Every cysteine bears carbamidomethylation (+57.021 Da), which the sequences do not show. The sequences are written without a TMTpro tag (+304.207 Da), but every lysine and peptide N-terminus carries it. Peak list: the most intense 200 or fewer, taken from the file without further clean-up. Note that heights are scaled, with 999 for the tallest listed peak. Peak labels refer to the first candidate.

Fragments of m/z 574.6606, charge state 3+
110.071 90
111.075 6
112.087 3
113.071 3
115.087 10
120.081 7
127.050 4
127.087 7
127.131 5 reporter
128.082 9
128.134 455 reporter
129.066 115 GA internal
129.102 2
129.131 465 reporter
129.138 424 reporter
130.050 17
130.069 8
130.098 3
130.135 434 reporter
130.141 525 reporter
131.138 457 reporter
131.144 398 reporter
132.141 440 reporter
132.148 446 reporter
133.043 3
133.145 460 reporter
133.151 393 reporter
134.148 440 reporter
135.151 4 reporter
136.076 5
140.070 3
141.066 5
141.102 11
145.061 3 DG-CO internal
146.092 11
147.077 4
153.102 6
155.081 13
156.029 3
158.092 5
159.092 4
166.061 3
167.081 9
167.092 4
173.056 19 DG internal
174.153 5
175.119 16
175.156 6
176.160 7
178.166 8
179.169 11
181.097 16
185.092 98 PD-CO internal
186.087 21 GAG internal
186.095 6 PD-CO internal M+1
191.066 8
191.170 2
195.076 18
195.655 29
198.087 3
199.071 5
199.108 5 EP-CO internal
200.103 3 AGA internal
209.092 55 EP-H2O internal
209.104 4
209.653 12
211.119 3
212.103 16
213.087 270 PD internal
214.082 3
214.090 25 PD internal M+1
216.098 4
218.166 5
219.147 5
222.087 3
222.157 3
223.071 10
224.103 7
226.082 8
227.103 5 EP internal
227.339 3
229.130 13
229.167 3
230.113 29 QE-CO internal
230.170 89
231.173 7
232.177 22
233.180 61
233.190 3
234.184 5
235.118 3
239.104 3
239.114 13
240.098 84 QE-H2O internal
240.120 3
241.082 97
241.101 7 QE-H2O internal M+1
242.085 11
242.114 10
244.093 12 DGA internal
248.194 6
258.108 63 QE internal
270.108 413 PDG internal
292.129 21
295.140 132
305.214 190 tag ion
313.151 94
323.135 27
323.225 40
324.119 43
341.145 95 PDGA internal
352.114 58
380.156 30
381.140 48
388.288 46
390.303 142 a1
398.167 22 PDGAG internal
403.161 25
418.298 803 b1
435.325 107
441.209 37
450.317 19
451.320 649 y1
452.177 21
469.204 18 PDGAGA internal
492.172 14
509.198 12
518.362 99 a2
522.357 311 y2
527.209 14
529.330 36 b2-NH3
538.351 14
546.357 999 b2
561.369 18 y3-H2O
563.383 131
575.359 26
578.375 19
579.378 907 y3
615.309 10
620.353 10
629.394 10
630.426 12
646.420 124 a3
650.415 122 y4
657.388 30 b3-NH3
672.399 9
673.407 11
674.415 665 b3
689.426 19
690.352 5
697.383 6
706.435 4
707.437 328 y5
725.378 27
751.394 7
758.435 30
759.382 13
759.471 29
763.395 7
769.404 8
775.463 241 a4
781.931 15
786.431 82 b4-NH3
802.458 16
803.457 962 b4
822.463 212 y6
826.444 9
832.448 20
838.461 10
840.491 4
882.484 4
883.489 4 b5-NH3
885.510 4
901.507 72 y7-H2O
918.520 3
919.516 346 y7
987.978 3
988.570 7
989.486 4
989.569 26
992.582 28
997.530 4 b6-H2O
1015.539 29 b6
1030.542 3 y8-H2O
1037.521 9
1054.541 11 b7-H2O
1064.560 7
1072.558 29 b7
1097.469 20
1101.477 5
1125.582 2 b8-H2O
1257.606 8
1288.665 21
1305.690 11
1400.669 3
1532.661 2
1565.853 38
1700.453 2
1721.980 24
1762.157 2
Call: LQQEPDGAGAK
How sure: 0.99
Not ruled out: none
Mods: only the fixed ones | Bond coverage: 10 of 10 | Protein: Diacylglycerol kinase zeta (Dgkz, O08560) | Protein positions: 695-705 | Taxon: Rattus norvegicus | Neutral mass: 1720.960 Da

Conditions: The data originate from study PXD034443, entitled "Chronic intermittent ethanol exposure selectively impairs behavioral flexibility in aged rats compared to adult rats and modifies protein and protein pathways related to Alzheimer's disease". The biological source of the sample is Rattus norvegicus. Sample details: material: hippocampus; time: aged (70 weeks old at start); tmt mix: ethanol gavage and water gavage rats; fraction: 22. Digested with trypsin. Acquisition instrument: Q Exactive HF.